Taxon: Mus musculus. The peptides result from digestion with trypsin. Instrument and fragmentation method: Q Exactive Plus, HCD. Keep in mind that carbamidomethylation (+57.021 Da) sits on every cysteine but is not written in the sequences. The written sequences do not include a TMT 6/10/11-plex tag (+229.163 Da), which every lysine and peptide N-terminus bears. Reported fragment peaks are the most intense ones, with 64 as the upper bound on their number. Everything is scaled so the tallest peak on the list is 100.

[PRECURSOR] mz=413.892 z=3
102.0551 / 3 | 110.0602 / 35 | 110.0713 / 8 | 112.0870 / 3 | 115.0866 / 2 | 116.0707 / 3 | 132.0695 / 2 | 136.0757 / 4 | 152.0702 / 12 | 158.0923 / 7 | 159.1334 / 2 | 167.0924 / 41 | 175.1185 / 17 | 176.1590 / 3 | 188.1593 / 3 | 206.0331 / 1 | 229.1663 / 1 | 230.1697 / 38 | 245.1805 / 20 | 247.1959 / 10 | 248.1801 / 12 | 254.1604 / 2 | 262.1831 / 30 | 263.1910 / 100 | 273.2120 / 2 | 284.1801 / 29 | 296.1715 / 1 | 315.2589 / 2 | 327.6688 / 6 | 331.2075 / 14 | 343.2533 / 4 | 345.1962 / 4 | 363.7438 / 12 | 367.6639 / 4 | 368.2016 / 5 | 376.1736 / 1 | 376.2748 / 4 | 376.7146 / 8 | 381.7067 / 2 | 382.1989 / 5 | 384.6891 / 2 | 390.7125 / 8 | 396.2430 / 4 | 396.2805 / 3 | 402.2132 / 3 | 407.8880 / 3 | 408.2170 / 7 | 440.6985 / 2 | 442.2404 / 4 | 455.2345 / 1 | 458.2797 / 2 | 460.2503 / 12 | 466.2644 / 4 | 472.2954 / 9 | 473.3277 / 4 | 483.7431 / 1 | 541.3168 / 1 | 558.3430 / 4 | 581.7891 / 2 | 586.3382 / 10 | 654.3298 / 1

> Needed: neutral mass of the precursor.
1238.654 Da, calculated as (m/z − 1.00728) × 3.

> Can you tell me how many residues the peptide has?
The peptide has 9 residues.

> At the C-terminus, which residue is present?
Arginine, R.

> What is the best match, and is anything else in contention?
LENGHGLDR, probability 0.98

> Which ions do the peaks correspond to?
102.0551 (imm. E), 110.0713 (imm. H), 112.0870 (imm. R-NH3), 158.0923 (y1-NH3), 175.1185 (y1), 230.1697 (cleaved tag), 315.2589 (a1), 327.6688 (y6++), 343.2533 (b1), 376.1736 (y7-NH3++), 381.7067 (b5-H2O++), 382.1989 (b5-NH3++), 384.6891 (y7++), 390.7125 (b5++), 407.8880 (precursor-H2O+++), 408.2170 (precursor-NH3+++), 440.6985 (y8-NH3++), 442.2404 (y4-H2O), 460.2503 (y4), 472.2954 (b2), 558.3430 (a3), 586.3382 (b3), 654.3298 (y6)

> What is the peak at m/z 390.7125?
Ion: b5++. m/z: 390.7125. Corresponds to the first 5 residues (LENGH), charge 2+.

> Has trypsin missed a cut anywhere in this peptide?
Count: 0.

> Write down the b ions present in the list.
b1, b2, b3 and b5.